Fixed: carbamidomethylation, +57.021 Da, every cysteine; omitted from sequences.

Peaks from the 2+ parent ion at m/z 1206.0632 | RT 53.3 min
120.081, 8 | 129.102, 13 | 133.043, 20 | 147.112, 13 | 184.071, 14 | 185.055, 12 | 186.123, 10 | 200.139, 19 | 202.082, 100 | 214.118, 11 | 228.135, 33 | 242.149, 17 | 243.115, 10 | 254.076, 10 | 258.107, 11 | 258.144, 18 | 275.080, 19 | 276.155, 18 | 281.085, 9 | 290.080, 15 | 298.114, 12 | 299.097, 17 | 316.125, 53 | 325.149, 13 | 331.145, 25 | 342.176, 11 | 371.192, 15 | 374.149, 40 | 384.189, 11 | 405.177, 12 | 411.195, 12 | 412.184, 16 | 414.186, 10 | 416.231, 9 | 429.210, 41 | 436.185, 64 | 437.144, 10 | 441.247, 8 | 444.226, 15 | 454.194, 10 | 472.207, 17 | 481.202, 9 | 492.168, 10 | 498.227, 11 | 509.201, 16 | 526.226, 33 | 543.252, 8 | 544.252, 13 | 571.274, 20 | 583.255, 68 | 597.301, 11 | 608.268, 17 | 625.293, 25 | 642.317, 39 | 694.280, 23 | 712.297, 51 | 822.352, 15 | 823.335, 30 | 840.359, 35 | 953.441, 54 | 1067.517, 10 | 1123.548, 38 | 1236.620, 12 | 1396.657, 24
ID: NSNLNVCNVCLGILQEFCEK 99%
Modifications: only the fixed ones; Explained intensity: 83%; Stretches of unproven order: N1-S2, C7-V9, G12-I13
Matched peaks:
120.081, 8 <imm. F> | 129.102, 13 <y(1)-H2O> | 133.043, 20 <imm. C(cam)> | 147.112, 13 <y(1)> | 184.071, 14 <b(2)-H2O> | 185.055, 12 <b(2)-NH3> | 186.123, 10 <internal-NV-CO> | 200.139, 19 <internal-NL-CO> | 202.082, 100 <b(2)> | 214.118, 11 <internal-NV> | 228.135, 33 <internal-NL> | 242.149, 17 <internal-LQ> | 243.115, 10 <unassigned> | 254.076, 10 <unassigned> | 258.107, 11 <internal-QE> | 258.144, 18 <y(2)-H2O> | 275.080, 19 <internal-CN> | 276.155, 18 <y(2)> | 281.085, 9 <unassigned> | 290.080, 15 <internal-CE> | 298.114, 12 <b(3)-H2O> | 299.097, 17 <b(3)-NH3> | 316.125, 53 <b(3)> | 325.149, 13 <unassigned> | 331.145, 25 <internal-CLG> | 342.176, 11 <internal-NLN> | 371.192, 15 <internal-LQE> | 374.149, 40 <internal-NVC> | 384.189, 11 <unassigned> | 405.177, 12 <internal-QEF> | 411.195, 12 <b(4)-H2O> | 412.184, 16 <b(4)-NH3> | 414.186, 10 <unassigned> | 416.231, 9 <unassigned> | 429.210, 41 <b(4)> | 436.185, 64 <y(3)> | 437.144, 10 <unassigned> | 441.247, 8 <internal-NLNV> | 444.226, 15 <internal-CLGI> | 454.194, 10 <unassigned> | 472.207, 17 <unassigned> | 481.202, 9 <unassigned> | 492.168, 10 <unassigned> | 498.227, 11 <unassigned> | 509.201, 16 <unassigned> | 526.226, 33 <b(5)-NH3> | 543.252, 8 <b(5)> | 544.252, 13 <unassigned> | 571.274, 20 <unassigned> | 583.255, 68 <y(4)> | 597.301, 11 <unassigned> | 608.268, 17 <unassigned> | 625.293, 25 <b(6)-NH3> | 642.317, 39 <b(6)> | 694.280, 23 <y(5)-H2O> | 712.297, 51 <y(5)> | 822.352, 15 <y(6)-H2O> | 823.335, 30 <y(6)-NH3> | 840.359, 35 <y(6)> | 953.441, 54 <y(7)> | 1067.517, 10 <unassigned> | 1123.548, 38 <y(9)> | 1236.620, 12 <y(10)> | 1396.657, 24 <y(11)>

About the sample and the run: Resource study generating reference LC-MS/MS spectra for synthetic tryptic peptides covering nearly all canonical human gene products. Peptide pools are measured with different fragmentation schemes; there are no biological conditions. Conditions of this sample: run type: standard. Fragmentation was carried out by HCD. The peptides are synthetic standards.